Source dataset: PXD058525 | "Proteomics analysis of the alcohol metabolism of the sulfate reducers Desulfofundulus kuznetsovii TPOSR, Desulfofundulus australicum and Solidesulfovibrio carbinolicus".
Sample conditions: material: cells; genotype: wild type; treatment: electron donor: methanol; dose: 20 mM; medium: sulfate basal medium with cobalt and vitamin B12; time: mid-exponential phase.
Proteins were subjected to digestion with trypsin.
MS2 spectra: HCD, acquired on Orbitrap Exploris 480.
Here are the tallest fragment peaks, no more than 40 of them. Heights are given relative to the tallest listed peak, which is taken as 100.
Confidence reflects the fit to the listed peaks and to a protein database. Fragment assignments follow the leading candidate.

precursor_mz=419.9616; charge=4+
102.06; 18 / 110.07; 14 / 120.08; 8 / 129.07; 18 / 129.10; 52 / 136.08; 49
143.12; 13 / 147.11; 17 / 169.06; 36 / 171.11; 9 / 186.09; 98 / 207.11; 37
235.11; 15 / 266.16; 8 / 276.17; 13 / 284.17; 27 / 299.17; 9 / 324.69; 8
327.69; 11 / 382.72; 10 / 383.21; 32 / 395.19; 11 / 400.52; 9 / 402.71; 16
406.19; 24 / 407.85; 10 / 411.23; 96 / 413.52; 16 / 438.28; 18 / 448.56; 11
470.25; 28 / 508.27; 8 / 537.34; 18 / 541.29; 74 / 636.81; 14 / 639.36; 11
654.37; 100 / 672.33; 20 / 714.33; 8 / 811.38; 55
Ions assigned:
102.06: immonium E
110.07: immonium H
120.08: immonium F
136.08: immonium Y
207.11: a2+
235.11: b2+
406.19: y9++
448.56: y14+++
636.81: y13++
672.33: y14++
714.33: y8+
811.38: y9+
Leading candidate: AYVAGEFKPGGGSHSGR
Certainty: 0.90
Lower-ranked matches: nothing close
Modifications: none
Molecular formula: C73H109N23O23
Mass error: +6.3 ppm
Bond coverage: 5 of 16
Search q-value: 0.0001